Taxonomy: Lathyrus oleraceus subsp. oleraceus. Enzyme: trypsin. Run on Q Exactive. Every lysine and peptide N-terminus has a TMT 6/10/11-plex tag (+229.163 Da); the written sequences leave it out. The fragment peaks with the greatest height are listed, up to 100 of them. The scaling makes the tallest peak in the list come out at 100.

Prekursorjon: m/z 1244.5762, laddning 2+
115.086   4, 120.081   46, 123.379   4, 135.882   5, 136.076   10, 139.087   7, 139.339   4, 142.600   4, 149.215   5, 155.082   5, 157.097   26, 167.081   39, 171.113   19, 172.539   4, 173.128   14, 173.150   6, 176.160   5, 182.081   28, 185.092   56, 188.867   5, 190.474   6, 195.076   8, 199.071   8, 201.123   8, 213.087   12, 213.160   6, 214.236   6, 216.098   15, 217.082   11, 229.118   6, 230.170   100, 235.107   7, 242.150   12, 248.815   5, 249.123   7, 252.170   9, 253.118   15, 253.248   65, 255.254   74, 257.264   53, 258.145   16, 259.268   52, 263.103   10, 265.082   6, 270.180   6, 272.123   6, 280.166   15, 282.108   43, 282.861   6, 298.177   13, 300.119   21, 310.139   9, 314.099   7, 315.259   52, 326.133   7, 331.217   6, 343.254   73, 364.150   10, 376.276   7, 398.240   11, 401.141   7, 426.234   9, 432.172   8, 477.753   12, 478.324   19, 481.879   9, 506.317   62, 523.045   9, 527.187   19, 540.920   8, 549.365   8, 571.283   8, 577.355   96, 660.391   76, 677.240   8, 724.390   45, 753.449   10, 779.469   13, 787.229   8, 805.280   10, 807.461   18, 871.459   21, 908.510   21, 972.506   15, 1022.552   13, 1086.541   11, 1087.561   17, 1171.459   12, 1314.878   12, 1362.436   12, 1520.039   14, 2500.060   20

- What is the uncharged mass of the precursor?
  By the relation M = (m/z − 1.00728) × 2, M is 2487.138 Da.

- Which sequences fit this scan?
  IYAM[+15.9949]FTNTDESTFDPSIGAY (0.99)

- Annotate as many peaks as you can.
  182.081 y1 | 253.118 y2 | 310.139 y3 | 343.254 b1 | 506.317 b2 | 577.355 b3 | 724.390 b4 | 871.459 b5 | 972.506 b6 | 1086.541 b7 | 235.107 y2-18 | 660.391 b4-64 | 807.461 b5-64 | 908.510 b6-64 | 1022.552 b7-64 | 315.259 a1 | 478.324 a2 | 549.365 a3 | 242.150 internal IGA | 258.145 internal SIG | 280.166 internal PSI-18 | 282.108 internal DPS-18 | 298.177 internal PSI | 300.119 internal DPS | 364.150 internal TFD | 426.234 internal PSIGA | 432.172 internal TNTD | 120.081 immonium F | 136.076 immonium Y | 230.170 whole tag

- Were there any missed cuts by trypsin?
  No missed cleavages.

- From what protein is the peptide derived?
  Cupin type-1 domain-containing protein (KIW84_024656, A0A9D5BCZ9, Pisum sativum), residues 152 to 171.

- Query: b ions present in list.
  b1, b2, b3, b4, b5, b6 and b7.